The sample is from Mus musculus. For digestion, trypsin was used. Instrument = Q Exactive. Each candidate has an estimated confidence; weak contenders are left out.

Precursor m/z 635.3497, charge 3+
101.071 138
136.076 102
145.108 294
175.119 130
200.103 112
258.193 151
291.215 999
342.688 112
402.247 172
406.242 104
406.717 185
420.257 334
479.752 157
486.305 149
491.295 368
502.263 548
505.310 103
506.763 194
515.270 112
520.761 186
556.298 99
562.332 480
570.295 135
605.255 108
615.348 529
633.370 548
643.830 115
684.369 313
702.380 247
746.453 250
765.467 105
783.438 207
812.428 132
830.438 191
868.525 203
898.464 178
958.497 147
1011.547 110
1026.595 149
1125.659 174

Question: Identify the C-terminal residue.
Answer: Lysine (K).

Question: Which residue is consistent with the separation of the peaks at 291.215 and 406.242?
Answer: The gap equals 115.027 and corresponds to aspartate (D), which has a residue mass of 115.027.

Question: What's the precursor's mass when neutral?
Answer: (m/z − 1.00728) × 3 = 1903.027 Da.

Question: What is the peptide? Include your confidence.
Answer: (itraq4)-ESEDK(itraq4)YVFLVDK(itraq4)
Reliability: 98%

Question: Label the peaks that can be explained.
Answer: 136.076 -> immonium Y | 145.108 -> tag ion | 291.215 -> y1+ | 406.242 -> y2+ | 505.310 -> y3+ | 520.761 -> b6++ | 570.295 -> b7++ | 605.255 -> b4+ | 643.830 -> b8++ | 765.467 -> y5+
Probably mixed in: (itraq4)-IEDLSQQAQLAAAEK(itraq4) (3+, m/z 635.02): 420.257 -> y2+ | 491.295 -> y3+ | 502.263 -> b3+ | 562.332 -> y4+ | 615.348 -> b4+ | 633.370 -> y5+ | 702.380 -> b5+ | 746.453 -> y6+ | 830.438 -> b6+ | 958.497 -> b7+